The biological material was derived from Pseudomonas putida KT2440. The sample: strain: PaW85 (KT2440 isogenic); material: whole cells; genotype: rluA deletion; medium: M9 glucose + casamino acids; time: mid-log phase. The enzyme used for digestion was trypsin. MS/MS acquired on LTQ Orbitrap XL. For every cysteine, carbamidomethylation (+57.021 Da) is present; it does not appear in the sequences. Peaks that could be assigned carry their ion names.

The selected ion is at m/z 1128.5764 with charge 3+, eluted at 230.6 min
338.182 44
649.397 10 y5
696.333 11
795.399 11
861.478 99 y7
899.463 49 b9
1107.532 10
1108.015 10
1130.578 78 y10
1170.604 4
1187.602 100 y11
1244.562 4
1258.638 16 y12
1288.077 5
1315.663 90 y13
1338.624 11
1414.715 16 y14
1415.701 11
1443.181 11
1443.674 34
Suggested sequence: LLQAMVDGAPVQQGGEVYLVGAGPGDPDLLTFR
Reliability: 0.90
Formula: C151H239N39O47S
Explained intensity: 73%
Bond coverage: 8 of 32
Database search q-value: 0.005
Organism: Pseudomonas putida
Measured neutral mass: 3382.707 Da
Stretches of unproven order: L1-A9, P10-L19, P24-D26, P27-D28, L29-R33